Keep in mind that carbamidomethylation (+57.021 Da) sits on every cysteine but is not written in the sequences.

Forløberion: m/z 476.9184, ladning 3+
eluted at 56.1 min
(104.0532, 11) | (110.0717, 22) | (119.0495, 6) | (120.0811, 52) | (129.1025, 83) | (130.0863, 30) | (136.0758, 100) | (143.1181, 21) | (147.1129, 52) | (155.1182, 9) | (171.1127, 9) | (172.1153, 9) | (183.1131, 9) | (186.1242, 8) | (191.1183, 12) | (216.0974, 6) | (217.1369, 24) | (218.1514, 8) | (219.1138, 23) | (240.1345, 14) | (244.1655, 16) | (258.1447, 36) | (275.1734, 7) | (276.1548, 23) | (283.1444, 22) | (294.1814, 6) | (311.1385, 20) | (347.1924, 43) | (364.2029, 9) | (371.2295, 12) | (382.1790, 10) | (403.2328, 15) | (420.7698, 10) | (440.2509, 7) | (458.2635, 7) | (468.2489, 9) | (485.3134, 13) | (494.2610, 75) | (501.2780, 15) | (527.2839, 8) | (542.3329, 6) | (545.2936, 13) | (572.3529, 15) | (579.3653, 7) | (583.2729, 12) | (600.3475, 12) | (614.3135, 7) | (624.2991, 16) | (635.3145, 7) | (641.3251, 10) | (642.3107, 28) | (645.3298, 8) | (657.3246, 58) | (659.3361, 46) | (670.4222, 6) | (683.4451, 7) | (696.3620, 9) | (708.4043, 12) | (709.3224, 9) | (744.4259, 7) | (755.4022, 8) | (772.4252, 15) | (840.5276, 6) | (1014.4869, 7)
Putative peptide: KLESSNIYFAEK (0.99)
Modifications: none; Precursor mass error: +2.6 ppm; Matched intensity: 67%; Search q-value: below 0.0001; Source protein: Type III restriction enzyme R protein (HCBAA847_0064, A0AAI8ML55); Location: 379-390; Organism: Helicobacter cinaedi; Precursor neutral mass: 1427.733 Da
Interpreted peaks: {"Imm-F": 120.08, "y1-H2O": 129.10, "y1-NH3": 130.09, "Imm-Y": 136.08, "y1": 147.11, "internal-FA-CO": 191.12, "internal-FA": 219.11, "y2-H2O": 258.14, "y2": 276.15, "internal-YF-CO": 283.14, "internal-YF": 311.14, "y3": 347.19, "b3": 371.23, "internal-YFA": 382.18, "b4-H2O": 440.25, "b4": 458.26, "b8²⁺": 468.25, "y4": 494.26, "b5-H2O": 527.28, "b5": 545.29, "b6-H2O": 641.33, "b6-NH3": 642.31, "y5": 657.32, "b6": 659.34, "a7": 744.43, "b7": 772.43}

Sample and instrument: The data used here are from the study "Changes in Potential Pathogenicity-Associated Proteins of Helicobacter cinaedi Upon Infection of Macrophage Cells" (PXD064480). The sample under study is from Helicobacter cinaedi CCUG 18818 = ATCC BAA-847. Proteome of Helicobacter cinaedi strain BAA-847 was profiled under standard culture conditions and after 24 h infection of M1-type macrophages derived from donor blood, to find proteins linked to pathogenicity and foam cell formation. Recorded for this sample: strain: ATCC BAA-847. Peptides were generated by digestion with trypsin. Instrument | Q Exactive HF.